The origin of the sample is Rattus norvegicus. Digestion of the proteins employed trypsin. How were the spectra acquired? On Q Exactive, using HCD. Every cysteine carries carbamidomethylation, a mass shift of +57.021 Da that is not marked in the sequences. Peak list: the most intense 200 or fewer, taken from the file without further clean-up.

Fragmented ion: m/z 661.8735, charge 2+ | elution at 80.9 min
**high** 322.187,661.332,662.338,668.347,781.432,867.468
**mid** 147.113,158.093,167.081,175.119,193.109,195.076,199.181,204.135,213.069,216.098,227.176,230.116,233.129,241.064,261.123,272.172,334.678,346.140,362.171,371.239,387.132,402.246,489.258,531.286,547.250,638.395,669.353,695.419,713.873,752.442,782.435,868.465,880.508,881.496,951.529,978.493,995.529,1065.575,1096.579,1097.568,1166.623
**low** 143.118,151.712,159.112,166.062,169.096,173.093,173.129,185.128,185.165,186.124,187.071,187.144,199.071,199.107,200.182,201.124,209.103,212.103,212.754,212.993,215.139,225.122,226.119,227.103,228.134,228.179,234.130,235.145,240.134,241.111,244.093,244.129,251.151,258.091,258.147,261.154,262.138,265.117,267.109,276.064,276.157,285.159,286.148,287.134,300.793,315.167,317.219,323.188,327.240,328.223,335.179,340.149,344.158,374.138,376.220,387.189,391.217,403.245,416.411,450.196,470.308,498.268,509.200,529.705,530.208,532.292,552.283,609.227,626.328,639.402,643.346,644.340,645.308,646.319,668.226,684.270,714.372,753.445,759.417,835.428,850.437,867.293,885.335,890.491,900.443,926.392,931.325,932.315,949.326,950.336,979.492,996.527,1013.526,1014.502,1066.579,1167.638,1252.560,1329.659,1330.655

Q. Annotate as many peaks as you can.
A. [(175.119, "y1 +R"), (272.172, "y2 +P"), (371.239, "y3 +V"), (470.308, "y4 +V"), (638.395, "y6 +PA"), (695.419, "y7 +G"), (752.442, "y8 +G"), (867.468, "y9 +D"), (995.529, "y10 +Q"), (498.268, "y10^2+"), (1096.579, "y11 +T"), (227.176, "b2 +LL"), (328.223, "b3 +T"), (158.093, "y1-NH3"), (850.437, "y9-NH3"), (978.493, "y10-NH3"), (489.258, "y10-H2O^2+"), (835.428, "b9-H2O"), (199.181, "a2"), (212.103, "int. GGP"), (226.119, "int. GPA"), (200.182, "a2 isotope"), (228.179, "b2 isotope"), (639.402, "y6 isotope"), (753.445, "y8 isotope"), (868.465, "y9 isotope"), (979.492, "y10-NH3 isotope"), (996.527, "y10 isotope")]

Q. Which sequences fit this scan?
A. LLTQDGGPAVVPR
Est. probability: 99%
Likely co-fragmented peptide: CPEM(+15.99)TDQAHMPYTNAVIHEVQR, 4+, precursor 661.55. Ions: b2 258.091, b3 387.132, y3 402.246, y4 531.286, y5 668.347, y6 781.432, y9 1065.575, y10 1166.623